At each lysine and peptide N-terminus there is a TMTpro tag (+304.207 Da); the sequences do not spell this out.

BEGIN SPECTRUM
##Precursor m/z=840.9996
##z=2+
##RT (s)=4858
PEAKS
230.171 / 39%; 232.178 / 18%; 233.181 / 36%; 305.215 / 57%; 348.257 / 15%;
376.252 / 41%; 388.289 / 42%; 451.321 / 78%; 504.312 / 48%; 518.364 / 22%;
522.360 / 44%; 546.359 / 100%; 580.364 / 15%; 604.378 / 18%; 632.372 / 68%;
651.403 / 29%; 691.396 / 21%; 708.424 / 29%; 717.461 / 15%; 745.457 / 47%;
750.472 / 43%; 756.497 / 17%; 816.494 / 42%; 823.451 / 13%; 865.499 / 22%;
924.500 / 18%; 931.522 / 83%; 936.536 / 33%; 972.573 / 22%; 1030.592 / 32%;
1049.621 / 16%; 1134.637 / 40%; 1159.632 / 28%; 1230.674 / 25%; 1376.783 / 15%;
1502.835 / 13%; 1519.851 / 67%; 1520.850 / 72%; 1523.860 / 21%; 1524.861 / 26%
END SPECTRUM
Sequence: AQQLADVEAK
Confidence: high
Modifications: only the fixed ones; Molecular formula: C61[13C]14H127N15[15N]4O23; Calculated monoisotopic mass: 1679.9703 Da; Bonds covered: 9 of 9; Protein match: Major vault protein (Mvp, Q9EQK5); Residues: 784-793; Species: Mus musculus; Measured neutral mass: 1679.985 Da; Order not shown by the fragments: none
Annotated peaks: tag ion = 305.215, a1 = 348.257, b1 = 376.252, y1 = 451.321, b2 = 504.312, y2 = 522.360, a3 = 604.378, b3 = 632.372, y3 = 651.403, a4 = 717.461, b4 = 745.457, y4 = 750.472, b5 = 816.494, y5 = 865.499, b6 = 931.522, y6 = 936.536, b7 = 1030.592, y7 = 1049.621, b8 = 1159.632, b9 = 1230.674

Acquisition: Species sampled: Mus musculus. The study examines how protein solubility changes in mouse liver with age, profiling soluble and insoluble (insolubilome) protein fractions. Liver tissue fractions from mice of different ages were TMT 18-plex labelled, pooled and fractionated, so each run holds all conditions. The sample: run type: fraction series; material: liver; fraction: 31. Protein digestion was performed with trypsin. How were the spectra acquired? On Orbitrap Exploris 480, using HCD.